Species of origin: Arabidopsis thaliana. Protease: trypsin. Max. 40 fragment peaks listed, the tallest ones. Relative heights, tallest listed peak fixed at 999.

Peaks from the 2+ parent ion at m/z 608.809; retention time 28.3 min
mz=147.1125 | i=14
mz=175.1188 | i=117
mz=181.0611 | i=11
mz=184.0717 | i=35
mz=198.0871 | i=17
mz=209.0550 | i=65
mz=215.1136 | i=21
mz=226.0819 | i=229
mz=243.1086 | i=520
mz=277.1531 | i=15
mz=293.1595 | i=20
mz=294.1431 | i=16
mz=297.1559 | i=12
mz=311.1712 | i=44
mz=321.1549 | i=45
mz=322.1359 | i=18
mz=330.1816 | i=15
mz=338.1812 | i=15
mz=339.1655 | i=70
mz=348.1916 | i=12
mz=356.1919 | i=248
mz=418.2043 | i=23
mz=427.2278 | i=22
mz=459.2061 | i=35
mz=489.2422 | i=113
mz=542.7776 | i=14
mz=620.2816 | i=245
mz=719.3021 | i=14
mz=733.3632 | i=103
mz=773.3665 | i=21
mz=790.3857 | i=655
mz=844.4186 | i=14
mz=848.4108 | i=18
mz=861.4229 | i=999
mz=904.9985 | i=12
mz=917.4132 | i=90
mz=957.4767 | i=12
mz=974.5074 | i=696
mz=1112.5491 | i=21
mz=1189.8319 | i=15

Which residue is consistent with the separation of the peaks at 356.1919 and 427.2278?
The step is 71.0359; alanine (A) has residue mass 71.0371 and matches it.

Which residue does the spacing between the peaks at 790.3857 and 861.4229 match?
Taking the difference yields 71.0372, in agreement with alanine (A), residue mass 71.0371.

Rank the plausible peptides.
- NQLAGLMAQDR: firm

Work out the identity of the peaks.
  175.1188 y(1)
  215.1136 a(2)
  226.0819 b(2)-NH3
  243.1086 b(2)
  338.1812 b(3)-H2O
  339.1655 b(3)-NH3
  356.1919 b(3)
  418.2043 y(3)
  427.2278 b(4)
  489.2422 y(4)
  542.7776 y(10)-H2O++
  620.2816 y(5)
  733.3632 y(6)
  773.3665 y(7)-NH3
  790.3857 y(7)
  861.4229 y(8)
  957.4767 y(9)-NH3
  974.5074 y(9)

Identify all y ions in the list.
y1, y3, y4, y5, y6, y7, y8 and y9.